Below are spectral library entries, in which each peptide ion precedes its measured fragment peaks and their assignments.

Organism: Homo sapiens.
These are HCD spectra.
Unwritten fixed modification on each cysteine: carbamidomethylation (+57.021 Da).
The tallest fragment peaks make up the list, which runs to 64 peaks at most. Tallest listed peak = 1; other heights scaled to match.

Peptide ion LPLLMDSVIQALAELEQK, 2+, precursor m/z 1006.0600
101.072 ... 0.140 immonium Q; 102.056 ... 0.102 immonium E; 110.072 ... 0.181; 120.081 ... 1.000; 126.055 ... 0.107
129.103 ... 0.535 y1-H2O; 130.087 ... 0.153 y1-NH3; 136.076 ... 0.471; 138.055 ... 0.271; 143.118 ... 0.182
147.113 ... 0.231 y1; 159.092 ... 0.240; 168.066 ... 0.142; 171.113 ... 0.156; 175.119 ... 0.133
183.150 ... 0.260 a2; 185.129 ... 0.119 internal AL; 185.165 ... 0.093; 187.108 ... 0.150 internal SV; 194.934 ... 0.105
201.124 ... 0.158; 204.087 ... 0.137; 211.144 ... 0.526 b2; 215.103 ... 0.140; 231.113 ... 0.184
244.166 ... 0.227; 249.124 ... 0.193; 258.145 ... 0.122 y2-NH3; 275.171 ... 0.097 y2; 284.197 ... 0.246
324.229 ... 0.671 b3; 362.171 ... 0.159; 373.150 ... 0.194; 386.204 ... 0.097 y3-H2O; 404.213 ... 0.132 y3
409.318 ... 0.147 a4; 437.314 ... 0.233 b4; 455.269 ... 0.137 internal PLLM; 517.299 ... 0.118 y4; 570.295 ... 0.193 internal PLLMD
646.341 ... 0.131 y5; 683.383 ... 0.179 b6; 717.379 ... 0.234 y6; 814.412 ... 0.127; 830.462 ... 0.177 y7
869.484 ... 0.135 b8; 901.503 ... 0.224 y8; 949.523 ... 0.123 y17^2; 961.479 ... 0.172; 967.059 ... 0.100
997.538 ... 0.091 p-NH3^2; 1029.558 ... 0.311 y9; 1116.641 ... 0.116; 1142.645 ... 0.420 y10; 1149.542 ... 0.369
1241.714 ... 0.140 y11; 1262.633 ... 0.114; 1328.755 ... 0.219 y12; 1329.734 ... 0.113; 1443.774 ... 0.382 y13
1449.798 ... 0.121; 1574.814 ... 0.323 y14; 1687.888 ... 0.198 y15; 1800.973 ... 0.091 y16
Probability: 99%

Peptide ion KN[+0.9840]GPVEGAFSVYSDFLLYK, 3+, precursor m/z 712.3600
101.071 ... 0.077; 102.055 ... 0.073 immonium E; 103.054 ... 0.047; 110.072 ... 0.262; 119.049 ... 0.046
120.081 ... 1.000 immonium F; 129.102 ... 0.528 y1-H2O; 130.065 ... 0.056; 130.086 ... 0.096 y1-NH3; 136.076 ... 0.610 immonium Y
141.102 ... 0.055; 143.118 ... 0.061; 147.113 ... 0.152 y1; 155.081 ... 0.046 internal GP; 157.133 ... 0.049
159.091 ... 0.135; 159.113 ... 0.061; 169.133 ... 0.068 internal PV-CO; 173.128 ... 0.073; 175.119 ... 0.146
181.061 ... 0.088; 183.113 ... 0.082; 183.149 ... 0.048; 185.165 ... 0.060; 187.144 ... 0.059
197.128 ... 0.055 internal PV; 198.087 ... 0.072; 199.180 ... 0.061 internal LL-CO; 201.123 ... 0.064; 213.086 ... 0.043
215.139 ... 0.072; 217.097 ... 0.041 internal FS-H2O; 226.118 ... 0.083 b2-H2O; 227.175 ... 0.041 internal LL; 233.164 ... 0.055 internal FL-CO
235.106 ... 0.082 internal FS; 244.165 ... 0.050; 261.159 ... 0.052 internal FL; 268.165 ... 0.047; 310.176 ... 0.107 y2
312.155 ... 0.052; 350.134 ... 0.100 internal SDF; 366.128 ... 0.048 internal YSD; 383.192 ... 0.043 internal GPVE; 423.262 ... 0.065 y3
463.217 ... 0.061 internal SDFL; 497.273 ... 0.056 b5; 576.298 ... 0.045; 626.299 ... 0.057; 632.334 ... 0.052
683.312 ... 0.078; 683.416 ... 0.042 y5; 754.371 ... 0.136 b8; 798.431 ... 0.060 y6; 818.414 ... 0.052
885.473 ... 0.141 y7; 886.465 ... 0.056; 901.441 ... 0.053 b9; 970.453 ... 0.092 b10-H2O; 971.470 ... 0.059
988.463 ... 0.071 b10; 1048.532 ... 0.125 y8; 1087.541 ... 0.045 b11; 1147.573 ... 0.046
Probability: 99%

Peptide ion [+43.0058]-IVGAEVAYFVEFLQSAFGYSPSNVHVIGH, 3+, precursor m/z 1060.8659
110.071 ... 0.091 immonium H; 120.081 ... 0.150 immonium F; 129.066 ... 0.072 internal GA; 129.102 ... 0.650 a1; 136.076 ... 0.097 immonium Y
156.076 ... 0.153 y1; 157.097 ... 0.690 b1; 201.087 ... 0.082 internal AE; 213.098 ... 0.204 y2; 228.134 ... 0.113 internal VGA
229.117 ... 0.095 internal EV; 256.165 ... 0.448 b2; 258.108 ... 0.179 internal GAE; 270.181 ... 0.099 internal VIG; 300.155 ... 0.085 internal AEV
313.186 ... 1.000 b3; 326.182 ... 0.171 y3; 329.180 ... 0.170 internal LQS; 339.165 ... 0.075; 357.176 ... 0.842 internal VGAE
376.187 ... 0.115 internal FVE; 382.175 ... 0.082 internal AYF; 384.224 ... 0.509 b4; 425.250 ... 0.074 y4; 428.211 ... 0.083
456.245 ... 0.149; 470.261 ... 0.065; 480.258 ... 0.069 y9^2; 481.244 ... 0.066 internal VAYF; 513.266 ... 0.568 b5
523.771 ... 0.068 y10^2; 527.284 ... 0.180; 562.310 ... 0.276 y5; 612.335 ... 0.409 b6; 634.326 ... 0.096 internal PSNVHV
683.371 ... 0.266 b7; 738.344 ... 0.065; 757.357 ... 0.088; 775.412 ... 0.072 y7; 837.413 ... 0.083
846.439 ... 0.072 b8; 870.439 ... 0.082; 959.503 ... 0.564 y9; 980.490 ... 0.068 y18^2; 1045.010 ... 0.083 y19^2
1046.535 ... 0.516 y10; 1054.535 ... 0.069; 1094.542 ... 0.067 y20^2; 1168.082 ... 0.074 y21^2; 1209.601 ... 0.120 y11
1249.618 ... 0.099 y22^2; 1266.622 ... 0.479 y12; 1285.137 ... 0.107 y23^2; 1285.623 ... 0.162; 1335.155 ... 0.060
1413.687 ... 0.375 y13; 1463.718 ... 0.073; 1484.722 ... 0.181 y14; 1571.762 ... 0.255 y15; 1682.779 ... 0.108 y16-NH3
1699.829 ... 0.087 y16; 1700.811 ... 0.095; 1812.892 ... 0.087 y17; 2089.025 ... 0.069 y19
Probability: 99%

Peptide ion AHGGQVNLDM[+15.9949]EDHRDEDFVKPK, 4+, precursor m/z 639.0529
110.072 ... 0.648 immonium H; 120.081 ... 0.057 immonium F; 129.103 ... 0.932 y1-H2O; 130.086 ... 0.068 y1-NH3; 136.087 ... 0.053
147.113 ... 0.093 y1; 166.061 ... 0.062; 181.109 ... 0.162 a2; 187.144 ... 0.230; 192.077 ... 0.186
200.140 ... 0.079; 209.104 ... 0.609 b2; 226.155 ... 0.428 y2-H2O; 243.109 ... 0.161 internal GGQ; 244.166 ... 1.000 y2
266.126 ... 0.068 b3; 332.662 ... 0.060 b7^2; 334.188 ... 0.077; 340.172 ... 0.057; 352.198 ... 0.364
372.260 ... 0.175 y3; 380.168 ... 0.068 internal HGGQ; 450.171 ... 0.094; 451.203 ... 0.458 b5; 481.224 ... 0.058
550.272 ... 0.262 b6; 551.282 ... 0.067; 554.929 ... 0.054; 560.946 ... 0.058; 561.943 ... 0.074
564.290 ... 0.188; 566.608 ... 0.068; 566.948 ... 0.288; 567.290 ... 0.061; 567.614 ... 0.246
593.277 ... 0.073; 613.289 ... 0.075; 618.397 ... 0.205 y5; 621.540 ... 0.069; 626.295 ... 0.057
630.286 ... 0.078; 635.826 ... 0.362 y10^2; 653.276 ... 0.086; 664.315 ... 0.454 b7; 676.347 ... 0.087
693.335 ... 0.067 y11^2; 693.848 ... 0.186; 757.873 ... 0.142 y12^2; 758.357 ... 0.071; 777.391 ... 0.075 b8
780.893 ... 0.267; 782.386 ... 0.458; 831.383 ... 0.217 y13^2; 856.902 ... 0.171 y14-CH4SO^2; 880.894 ... 0.085
888.894 ... 0.200 y14^2; 899.404 ... 0.080; 913.943 ... 0.070; 945.435 ... 0.157 y15^2; 1002.960 ... 0.092
1027.486 ... 0.078; 1123.067 ... 0.062; 1406.557 ... 0.063; 2137.224 ... 0.062
Probability: 99%